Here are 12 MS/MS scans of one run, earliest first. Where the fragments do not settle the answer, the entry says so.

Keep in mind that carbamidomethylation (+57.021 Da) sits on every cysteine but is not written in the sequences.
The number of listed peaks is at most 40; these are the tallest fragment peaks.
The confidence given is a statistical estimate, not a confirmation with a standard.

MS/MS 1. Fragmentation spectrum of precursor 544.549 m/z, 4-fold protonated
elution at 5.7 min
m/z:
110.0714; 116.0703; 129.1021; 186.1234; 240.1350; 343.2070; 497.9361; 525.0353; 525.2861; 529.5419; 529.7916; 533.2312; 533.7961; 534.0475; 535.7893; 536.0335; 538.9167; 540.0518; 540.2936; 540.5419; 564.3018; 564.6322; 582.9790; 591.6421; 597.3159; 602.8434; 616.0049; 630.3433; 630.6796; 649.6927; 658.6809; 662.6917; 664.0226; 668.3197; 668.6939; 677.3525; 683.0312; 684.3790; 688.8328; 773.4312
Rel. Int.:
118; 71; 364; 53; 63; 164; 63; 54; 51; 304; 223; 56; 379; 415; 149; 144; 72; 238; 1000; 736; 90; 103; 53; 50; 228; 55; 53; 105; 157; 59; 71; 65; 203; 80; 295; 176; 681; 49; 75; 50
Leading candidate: KGTVVAEK[Carbamyl]DRPHEGTRPVR (less likely, 25%); none of these (more likely than not, 75%)
Observed mass: 2174.167 Da
Fragment matches: y(6)^2 at 343.2070; y(10)^2 at 602.8434; y(15)^3 at 597.3159; y(16)^3 at 630.3433; y(17)^3 at 664.0226; y(18)^3 at 683.0312; b(2) at 186.1234; b(10)^2 at 564.3018; precursor-18^4 at 540.0518; precursor-17^4 at 540.2936; Imm-H at 110.0714; precursor-17^4 isotope at 540.5419; y(16)^3 isotope at 630.6796

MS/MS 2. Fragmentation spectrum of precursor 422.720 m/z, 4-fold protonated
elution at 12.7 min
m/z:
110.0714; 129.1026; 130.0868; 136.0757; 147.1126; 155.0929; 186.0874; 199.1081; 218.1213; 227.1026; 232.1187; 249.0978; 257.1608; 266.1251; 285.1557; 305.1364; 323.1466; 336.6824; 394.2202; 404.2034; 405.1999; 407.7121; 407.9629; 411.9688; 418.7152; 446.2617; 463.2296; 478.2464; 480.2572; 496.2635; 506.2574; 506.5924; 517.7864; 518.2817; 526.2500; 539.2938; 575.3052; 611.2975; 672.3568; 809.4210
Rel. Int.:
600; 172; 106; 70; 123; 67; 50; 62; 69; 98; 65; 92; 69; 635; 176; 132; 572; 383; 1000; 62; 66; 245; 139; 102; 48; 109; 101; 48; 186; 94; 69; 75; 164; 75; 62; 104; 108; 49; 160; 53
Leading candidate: KDVHMPK[Carbamyl]HPELADK (highly likely, 85%); none of these (less likely, 15%)
Molecular formula: C73H118N22O22S; Cleavages seen: 7 of 13; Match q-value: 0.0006; Observed mass: 1686.851 Da
Fragment matches: y(1) at 147.1126; y(4) at 446.2617; y(5) at 575.3052; y(6) at 672.3568; y(6)^2 at 336.6824; y(7) at 809.4210; y(9)^2 at 539.2938; b(4) at 480.2572; b(5) at 611.2975; y(1)-18 at 129.1026; y(1)-17 at 130.0868; b(2)-17 at 227.1026; b(4)-17 at 463.2296; b(4)-17^2 at 232.1187; int. PELAD at 526.2500; Imm-H at 110.0714

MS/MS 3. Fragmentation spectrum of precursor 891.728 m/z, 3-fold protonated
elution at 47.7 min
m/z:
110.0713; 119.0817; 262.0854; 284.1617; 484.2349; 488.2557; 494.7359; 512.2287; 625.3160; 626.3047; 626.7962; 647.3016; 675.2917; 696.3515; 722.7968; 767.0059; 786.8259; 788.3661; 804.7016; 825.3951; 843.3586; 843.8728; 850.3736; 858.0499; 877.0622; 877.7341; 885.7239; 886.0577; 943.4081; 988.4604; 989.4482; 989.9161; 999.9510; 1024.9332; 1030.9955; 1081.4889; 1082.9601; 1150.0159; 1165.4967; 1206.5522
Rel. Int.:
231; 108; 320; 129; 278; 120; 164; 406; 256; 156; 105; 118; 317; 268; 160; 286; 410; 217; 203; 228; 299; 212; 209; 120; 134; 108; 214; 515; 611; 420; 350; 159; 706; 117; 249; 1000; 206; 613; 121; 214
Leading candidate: TCLHYLGEFGEDQIYEAHQQGR with a sodium ion in place of a proton (+21.982 Da); the site is not settled (highly likely, 90%)
Observed mass: 2672.162 Da
Fragment matches: y(4) at 488.2557; y(5) at 625.3160; y(6) at 696.3515; y(7) at 825.3951; y(8) at 988.4604; y(8)^2 at 494.7359; y(14)^2 at 850.3736; y(16)^2 at 943.4081; y(17)^2 at 999.9510; y(18)^2 at 1081.4889; y(19)^2 at 1150.0159; y(19)^3 at 767.0059; y(20)^2 at 1206.5522; y(20)^3 at 804.7016; y(21)^3 at 858.0499; b(2) at 262.0854; b(4) at 512.2287; b(5) at 675.2917; b(6) at 788.3661; b(12)^2 at 722.7968; b(13)^2 at 786.8259; b(14)^2 at 843.3586; b(17)^2 at 1024.9332; a(4) at 484.2349; a(5) at 647.3016; precursor-18^3 at 885.7239; precursor-17^3 at 886.0577; Imm-H at 110.0713

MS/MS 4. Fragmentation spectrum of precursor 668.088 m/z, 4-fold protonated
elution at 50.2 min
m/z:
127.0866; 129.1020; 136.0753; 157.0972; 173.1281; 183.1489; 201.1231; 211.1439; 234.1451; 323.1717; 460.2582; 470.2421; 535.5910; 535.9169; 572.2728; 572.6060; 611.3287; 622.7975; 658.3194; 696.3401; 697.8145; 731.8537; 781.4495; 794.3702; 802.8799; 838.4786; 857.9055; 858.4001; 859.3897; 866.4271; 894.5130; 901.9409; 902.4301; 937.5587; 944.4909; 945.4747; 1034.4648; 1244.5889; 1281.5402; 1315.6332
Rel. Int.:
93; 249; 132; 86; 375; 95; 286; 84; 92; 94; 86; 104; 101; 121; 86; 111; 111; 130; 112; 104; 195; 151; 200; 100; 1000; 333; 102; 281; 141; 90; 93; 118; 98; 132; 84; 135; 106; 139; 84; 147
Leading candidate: K[Carbamyl]TPKSPVGVQPILNEHTFCAGMSK (less likely, 25%); KTPK[Carbamyl]SPVGVQPILNEHTFCAGMSK (less likely, 15%); none of these (about even, 60%)
The fragments leave the site open.
Observed mass: 2668.323 Da
Fragment matches for the first candidate: y(2) at 234.1451; y(11) at 1281.5402; y(12)^2 at 697.8145; y(14)^2 at 802.8799; y(14)^3 at 535.5910; b(7) at 781.4495; b(8) at 838.4786; b(9) at 937.5587; y(1)-18 at 129.1020; y(14)-17^2 at 794.3702; y(15)-18^2 at 857.9055; y(15)-17^2 at 858.4001; int. VG at 157.0972; int. PI-28 at 183.1489; int. PI at 211.1439

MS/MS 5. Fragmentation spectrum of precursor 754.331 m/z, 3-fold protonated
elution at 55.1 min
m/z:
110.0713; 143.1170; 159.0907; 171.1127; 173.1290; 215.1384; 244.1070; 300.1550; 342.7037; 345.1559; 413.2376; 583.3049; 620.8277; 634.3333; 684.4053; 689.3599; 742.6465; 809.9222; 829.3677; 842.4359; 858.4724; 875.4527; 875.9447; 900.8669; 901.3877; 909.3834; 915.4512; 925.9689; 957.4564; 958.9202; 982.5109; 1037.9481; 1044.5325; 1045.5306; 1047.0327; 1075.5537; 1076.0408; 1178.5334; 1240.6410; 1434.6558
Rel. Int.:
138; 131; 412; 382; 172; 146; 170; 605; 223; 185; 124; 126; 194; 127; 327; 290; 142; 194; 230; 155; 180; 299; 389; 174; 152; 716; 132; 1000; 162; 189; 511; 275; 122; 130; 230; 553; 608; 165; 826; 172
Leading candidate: WGTVCD[Dehydrated]DNFNIDHASVICR (less likely, 20%); WGTVCDD[Dehydrated]NFNIDHASVICR (less likely, 20%); none of these (about even, 60%)
The fragments leave the site open.
Observed mass: 2259.971 Da
Fragment matches for the first candidate: y(5) at 634.3333; y(7) at 842.4359; y(8) at 957.4564; y(14)^2 at 829.3677; y(15)^2 at 909.3834; y(16)^2 at 958.9202; y(18)^2 at 1037.9481; b(2) at 244.1070; b(3) at 345.1559; y(15)-17^2 at 900.8669; Imm-H at 110.0713; Imm-W at 159.0907

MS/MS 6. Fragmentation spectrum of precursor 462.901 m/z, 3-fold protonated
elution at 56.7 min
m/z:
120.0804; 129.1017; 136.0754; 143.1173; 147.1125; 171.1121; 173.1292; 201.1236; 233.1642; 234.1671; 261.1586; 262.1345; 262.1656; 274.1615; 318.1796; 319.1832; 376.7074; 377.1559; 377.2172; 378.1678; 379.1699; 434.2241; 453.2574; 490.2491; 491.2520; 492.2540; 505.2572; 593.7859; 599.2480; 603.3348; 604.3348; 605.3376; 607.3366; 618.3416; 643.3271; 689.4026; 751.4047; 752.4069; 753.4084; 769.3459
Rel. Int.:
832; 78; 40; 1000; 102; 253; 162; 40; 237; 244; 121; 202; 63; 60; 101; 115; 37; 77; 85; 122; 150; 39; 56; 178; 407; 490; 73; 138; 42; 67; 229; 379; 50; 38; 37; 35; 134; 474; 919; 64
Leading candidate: TVDNFVALATGEK + a sodium ion in place of a proton (+21.982 Da) (site open) (more likely than not, 75%); none of these (less likely, 25%)
Observed mass: 1385.681 Da
Fragment matches: y(1) at 147.1125; y(4) at 434.2241; y(5) at 505.2572; y(6) at 618.3416; y(11)^2 at 593.7859; y(12)^2 at 643.3271; b(2) at 201.1236; b(5) at 599.2480; b(7) at 769.3459; y(1)-18 at 129.1017; a(2) at 173.1292; Imm-F at 120.0804

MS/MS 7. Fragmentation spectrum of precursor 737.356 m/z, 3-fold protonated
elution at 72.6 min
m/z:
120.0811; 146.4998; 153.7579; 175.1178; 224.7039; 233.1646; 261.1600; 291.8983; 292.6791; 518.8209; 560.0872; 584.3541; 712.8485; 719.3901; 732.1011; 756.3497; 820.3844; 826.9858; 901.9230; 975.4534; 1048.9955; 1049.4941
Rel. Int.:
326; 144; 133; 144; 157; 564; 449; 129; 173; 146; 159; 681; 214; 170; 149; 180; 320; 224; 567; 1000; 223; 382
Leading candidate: IFFYQSPYDSEQVPQALR plus a sodium ion in place of a proton (+21.982 Da), site not determined (about even, 40%); none of these (about even, 60%)
Observed mass: 2209.046 Da
Fragment matches: y(1) at 175.1178; y(5) at 584.3541; y(5)^2 at 292.6791; y(12)^2 at 712.8485; y(13)^2 at 756.3497; y(14)^2 at 820.3844; y(15)^2 at 901.9230; y(16)^2 at 975.4534; y(17)^2 at 1048.9955; b(2) at 261.1600; a(2) at 233.1646; Imm-F at 120.0811; y(17)^2 isotope at 1049.4941

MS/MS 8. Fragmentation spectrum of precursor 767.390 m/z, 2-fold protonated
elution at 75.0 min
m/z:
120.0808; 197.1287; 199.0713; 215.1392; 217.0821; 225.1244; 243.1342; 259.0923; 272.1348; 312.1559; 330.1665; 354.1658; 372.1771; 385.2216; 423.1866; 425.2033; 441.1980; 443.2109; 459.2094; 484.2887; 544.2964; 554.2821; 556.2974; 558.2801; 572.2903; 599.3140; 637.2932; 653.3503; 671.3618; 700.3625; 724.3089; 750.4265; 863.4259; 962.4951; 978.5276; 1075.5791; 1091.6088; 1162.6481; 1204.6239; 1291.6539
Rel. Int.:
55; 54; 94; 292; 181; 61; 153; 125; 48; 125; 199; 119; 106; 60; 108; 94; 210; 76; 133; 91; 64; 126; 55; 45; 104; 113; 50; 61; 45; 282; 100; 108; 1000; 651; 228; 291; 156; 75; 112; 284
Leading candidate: ELSELVYTDVLD[Dehydrated]R (highly likely, 85%); none of these (less likely, 15%)
Molecular formula: C68H108N16O24; Cleavages seen: 10 of 12; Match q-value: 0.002; Observed mass: 1532.765 Da
Fragment matches: y(2) at 272.1348; y(3) at 385.2216; y(4) at 484.2887; y(5) at 599.3140; y(6) at 700.3625; y(7) at 863.4259; y(8) at 962.4951; y(9) at 1075.5791; y(10) at 1204.6239; y(11) at 1291.6539; b(2) at 243.1342; b(3) at 330.1665; b(4) at 459.2094; b(5) at 572.2903; b(6) at 671.3618; b(2)-18 at 225.1244; b(3)-18 at 312.1559; b(4)-18 at 441.1980; b(5)-18 at 554.2821; b(6)-18 at 653.3503; a(2) at 215.1392; a(5) at 544.2964; int. SE-18 at 199.0713; int. SE at 217.0821; int. DVLD[Dehydrated] at 425.2033

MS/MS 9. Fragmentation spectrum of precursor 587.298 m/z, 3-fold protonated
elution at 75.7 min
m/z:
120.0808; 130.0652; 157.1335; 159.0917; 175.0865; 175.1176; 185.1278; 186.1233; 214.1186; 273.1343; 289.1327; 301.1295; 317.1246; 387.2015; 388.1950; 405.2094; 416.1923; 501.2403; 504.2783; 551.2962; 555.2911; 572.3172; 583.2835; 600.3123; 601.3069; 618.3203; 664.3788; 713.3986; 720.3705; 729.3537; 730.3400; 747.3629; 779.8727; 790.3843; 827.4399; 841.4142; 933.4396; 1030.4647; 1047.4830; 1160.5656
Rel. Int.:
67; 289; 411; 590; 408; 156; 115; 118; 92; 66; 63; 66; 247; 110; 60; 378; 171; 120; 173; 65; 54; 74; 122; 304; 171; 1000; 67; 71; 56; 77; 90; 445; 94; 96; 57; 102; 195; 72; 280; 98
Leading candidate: AIW[Oxidation]NVINWENVTER (more likely than not, 75%); none of these (less likely, 25%)
Observed mass: 1758.872 Da
Fragment matches: y(1) at 175.1176; y(3) at 405.2094; y(4) at 504.2783; y(5) at 618.3203; y(6) at 747.3629; y(7) at 933.4396; y(8) at 1047.4830; y(9) at 1160.5656; b(2) at 185.1278; b(3) at 387.2015; b(4) at 501.2403; b(5) at 600.3123; b(6) at 713.3986; b(7) at 827.4399; y(6)-18 at 729.3537; y(6)-17 at 730.3400; y(8)-17 at 1030.4647; y(12)-17^2 at 779.8727; b(5)-17 at 583.2835; a(2) at 157.1335; a(5) at 572.3172; int. NV-28 at 186.1233; int. NV at 214.1186; int. NW-28 at 273.1343; int. NW at 301.1295; int. W[Oxidation]N at 317.1246; int. W[Oxidation]NV at 416.1923; Imm-W at 159.0917

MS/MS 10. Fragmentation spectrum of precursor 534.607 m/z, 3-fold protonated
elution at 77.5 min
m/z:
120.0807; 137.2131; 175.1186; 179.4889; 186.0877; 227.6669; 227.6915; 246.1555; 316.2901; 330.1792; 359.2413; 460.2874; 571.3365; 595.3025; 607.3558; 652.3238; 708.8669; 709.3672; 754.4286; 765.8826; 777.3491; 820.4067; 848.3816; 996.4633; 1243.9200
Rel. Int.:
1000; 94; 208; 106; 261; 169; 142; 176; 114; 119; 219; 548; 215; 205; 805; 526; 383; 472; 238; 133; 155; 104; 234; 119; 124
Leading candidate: ANINVENAFFTLAR plus a sodium ion in place of a proton (+21.982 Da), site not determined (highly likely, 90%)
Observed mass: 1600.799 Da
Fragment matches: y(1) at 175.1186; y(2) at 246.1555; y(3) at 359.2413; y(4) at 460.2874; y(5) at 607.3558; y(6) at 754.4286; y(10)^2 at 595.3025; y(11)^2 at 652.3238; y(12)^2 at 708.8669; y(13)^2 at 765.8826; b(2) at 186.0877; b(7) at 777.3491; b(8) at 848.3816; Imm-F at 120.0807; y(12)^2 isotope at 709.3672

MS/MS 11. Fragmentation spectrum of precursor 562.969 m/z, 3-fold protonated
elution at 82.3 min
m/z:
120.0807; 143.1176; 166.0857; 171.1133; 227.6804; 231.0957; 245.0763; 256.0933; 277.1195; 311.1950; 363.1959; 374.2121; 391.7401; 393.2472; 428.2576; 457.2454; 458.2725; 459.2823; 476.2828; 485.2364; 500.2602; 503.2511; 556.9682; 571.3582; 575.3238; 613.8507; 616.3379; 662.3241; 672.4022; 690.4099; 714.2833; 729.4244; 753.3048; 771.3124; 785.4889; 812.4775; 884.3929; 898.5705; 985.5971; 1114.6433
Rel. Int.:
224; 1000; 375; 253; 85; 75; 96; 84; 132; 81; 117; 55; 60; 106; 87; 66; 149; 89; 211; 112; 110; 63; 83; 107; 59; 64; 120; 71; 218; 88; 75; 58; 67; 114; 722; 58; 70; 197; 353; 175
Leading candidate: GLGTDEESILT[Dehydrated]LLTSR (about even, 45%); GLGTDEESILTLLT[Dehydrated]SR (less likely, 15%); GLGTDEESILTLLTS[Dehydrated]R (less likely, 10%); none of these (less likely, 30%)
The fragments leave the site open.
Observed mass: 1685.885 Da
Fragment matches for the first candidate: y(3) at 363.1959; y(4) at 476.2828; y(6) at 672.4022; y(7) at 785.4889; y(7)^2 at 393.2472; y(8) at 898.5705; y(9) at 985.5971; y(10) at 1114.6433; b(2) at 171.1133; y(4)-18 at 458.2725; y(5)-18 at 571.3582; b(8)-18 at 771.3124; b(9)-18 at 884.3929; a(2) at 143.1176; precursor-18^3 at 556.9682; int. DE at 245.0763

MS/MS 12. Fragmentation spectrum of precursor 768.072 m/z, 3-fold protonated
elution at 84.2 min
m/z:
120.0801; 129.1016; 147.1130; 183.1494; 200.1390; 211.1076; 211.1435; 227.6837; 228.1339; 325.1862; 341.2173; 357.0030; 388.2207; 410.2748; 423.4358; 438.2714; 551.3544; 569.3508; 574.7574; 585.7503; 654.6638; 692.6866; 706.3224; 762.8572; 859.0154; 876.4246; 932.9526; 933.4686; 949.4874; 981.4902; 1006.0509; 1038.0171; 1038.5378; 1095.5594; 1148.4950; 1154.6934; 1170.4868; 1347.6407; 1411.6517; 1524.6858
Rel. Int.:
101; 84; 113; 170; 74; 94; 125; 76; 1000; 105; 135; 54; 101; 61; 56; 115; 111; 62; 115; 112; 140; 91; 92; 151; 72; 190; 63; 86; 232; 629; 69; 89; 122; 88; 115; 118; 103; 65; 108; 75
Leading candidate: LNLPINIIGLAPLCENM[Oxidation]PSGK with a sodium ion in place of a proton (+21.982 Da); the site is not settled (less likely, 30%); LNLPINIIGLAP[Oxidation]LCENMPSGK + a sodium ion in place of a proton (+21.982 Da) (site open) (less likely, 10%); none of these (about even, 60%)
The fragments leave the site open.
Observed mass: 2301.194 Da
Fragment matches for the first candidate: y(1) at 147.1130; y(4) at 388.2207; y(10) at 1170.4868; y(10)^2 at 585.7503; y(13) at 1411.6517; y(13)^2 at 706.3224; y(14) at 1524.6858; y(14)^2 at 762.8572; y(16)^2 at 876.4246; y(17)^2 at 932.9526; y(18)^2 at 981.4902; y(18)^3 at 654.6638; y(19)^2 at 1038.0171; b(2) at 228.1339; b(3) at 341.2173; b(4) at 438.2714; b(5) at 551.3544; y(1)-18 at 129.1016; y(13)-64 at 1347.6407; y(18)-64^2 at 949.4874; b(2)-17 at 211.1076; a(2) at 200.1390; a(4) at 410.2748; int. LP-28 at 183.1494; int. LP at 211.1435; int. NLP at 325.1862

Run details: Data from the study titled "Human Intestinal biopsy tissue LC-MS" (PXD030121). The sample was taken from Homo sapiens. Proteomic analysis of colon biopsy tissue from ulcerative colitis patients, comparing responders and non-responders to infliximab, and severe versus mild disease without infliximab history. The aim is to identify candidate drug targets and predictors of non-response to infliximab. Biopsy ground in liquid nitrogen, TCA/acetone precipitation, urea solubilisation, reduction/alkylation, trypsin digestion; EASY-nLC 1200 nanoflow LC, Orbitrap Exploris 480, label-free. Sample conditions: material: colon biopsy tissue; clinical group: severe ulcerative colitis; treatment: none (no infliximab history). The peptides come from proteins digested with trypsin. The instrument in this experiment was Orbitrap Exploris 480; ions were fragmented by HCD.